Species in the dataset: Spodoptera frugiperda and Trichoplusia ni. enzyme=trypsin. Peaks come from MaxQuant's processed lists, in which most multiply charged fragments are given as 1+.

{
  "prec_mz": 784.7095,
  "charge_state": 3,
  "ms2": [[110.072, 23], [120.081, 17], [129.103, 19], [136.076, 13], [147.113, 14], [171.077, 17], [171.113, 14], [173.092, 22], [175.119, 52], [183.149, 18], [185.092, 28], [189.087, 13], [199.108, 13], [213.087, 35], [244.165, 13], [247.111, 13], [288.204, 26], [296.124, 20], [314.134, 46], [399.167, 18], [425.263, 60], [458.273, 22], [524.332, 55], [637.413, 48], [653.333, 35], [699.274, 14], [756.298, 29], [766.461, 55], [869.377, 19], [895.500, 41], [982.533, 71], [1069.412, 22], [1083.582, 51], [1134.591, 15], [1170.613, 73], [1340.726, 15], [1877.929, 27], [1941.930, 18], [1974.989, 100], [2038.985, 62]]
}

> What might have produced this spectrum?
#1 DPTPPM(+15.99)GNGEGLSTSEELVHLR, 99%

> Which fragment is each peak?
175.12: y1; 288.20: y2; 425.26: y3; 524.33: y4; 637.41: y5; 766.46: y6; 895.50: y7; 982.53: y8; 1083.58: y9; 1170.61: y10; 1340.73: y12; 1941.93: y18; 2038.99: y19; 213.09: b2; 314.13: b3; 1877.93: y18-CH4SO; 1974.99: y19-CH4SO; 296.12: b3-H2O; 185.09: a2; 171.08: int(ST-H2O); 171.11: int(GL); 189.09: int(ST); 199.11: int(PT); 399.17: int(PPM(+15.99)G); 110.07: H immonium

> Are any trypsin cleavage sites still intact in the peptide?
Count: 0.